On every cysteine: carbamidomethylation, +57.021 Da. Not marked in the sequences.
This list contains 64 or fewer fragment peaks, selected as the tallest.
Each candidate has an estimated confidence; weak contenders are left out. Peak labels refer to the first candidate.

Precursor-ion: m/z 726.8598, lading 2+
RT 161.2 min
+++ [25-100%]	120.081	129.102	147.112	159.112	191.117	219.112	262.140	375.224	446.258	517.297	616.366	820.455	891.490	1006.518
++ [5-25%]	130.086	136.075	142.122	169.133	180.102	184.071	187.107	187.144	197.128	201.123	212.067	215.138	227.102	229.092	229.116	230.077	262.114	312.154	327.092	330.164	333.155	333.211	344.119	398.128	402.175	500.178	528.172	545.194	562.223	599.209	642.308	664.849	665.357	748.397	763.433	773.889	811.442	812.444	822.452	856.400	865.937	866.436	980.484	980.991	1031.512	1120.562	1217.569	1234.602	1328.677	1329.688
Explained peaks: 120.081 = immonium F | 129.102 = y1-H2O | 130.086 = y1-NH3 | 147.112 = y1 | 191.117 = a2 | 201.123 = internal LD-CO | 219.112 = b2 | 229.092 = internal NN | 229.116 = internal LD | 230.077 = internal ND | 262.140 = y2 | 333.155 = b3 | 344.119 = internal NND | 375.224 = y3 | 446.258 = y4 | 517.297 = y5 | 545.194 = b5-NH3 | 562.223 = b5 | 616.366 = y6 | 763.433 = y7 | 820.455 = y8 | 891.490 = y9 | 1006.518 = y10 | 1120.562 = y11 | 1217.569 = y12-NH3 | 1234.602 = y12
Proposed sequence: AFNNDAGFVAALDK (prob. 0.99)
Modifications: none
Calculated mass: 1451.7045 Da
Mass error: +0.4 ppm
Cleavages seen: 12 of 13
From protein: Cullin-1 (CUL1, Q13616)
Organism: Homo sapiens
Neutral mass: 1451.705 Da
Order not shown by the fragments: A1-F2

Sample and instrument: Sample species: Homo sapiens. The sample: strain: K562; treatment: none (nuclear proteome); extract: nuclear extract, FASP digest; method: label-free, SAX fractionation; fraction: SAX pH 8. Spectra were acquired by HCD fragmentation.